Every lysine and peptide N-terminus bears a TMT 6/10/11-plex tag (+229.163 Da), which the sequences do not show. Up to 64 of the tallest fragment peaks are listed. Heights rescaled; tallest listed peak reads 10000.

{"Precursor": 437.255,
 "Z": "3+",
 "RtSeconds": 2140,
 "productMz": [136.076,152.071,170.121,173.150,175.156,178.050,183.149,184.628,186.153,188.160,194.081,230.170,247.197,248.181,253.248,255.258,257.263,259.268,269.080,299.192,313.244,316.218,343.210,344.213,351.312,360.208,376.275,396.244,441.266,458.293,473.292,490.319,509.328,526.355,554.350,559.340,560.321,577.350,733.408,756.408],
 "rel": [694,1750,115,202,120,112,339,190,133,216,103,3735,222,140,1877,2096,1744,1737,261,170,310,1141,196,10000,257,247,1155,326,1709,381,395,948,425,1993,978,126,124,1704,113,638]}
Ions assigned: no ion series assigned
Proposed peptide: no reliable match
Observed mass: 1308.743 Da

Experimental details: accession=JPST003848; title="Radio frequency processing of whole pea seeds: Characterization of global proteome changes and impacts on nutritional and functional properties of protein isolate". Sampled organism(s): Lathyrus oleraceus subsp. oleraceus. The sample: material: seed protein isolate. The protease used was trypsin. The experiment used Q Exactive as its mass spectrometer.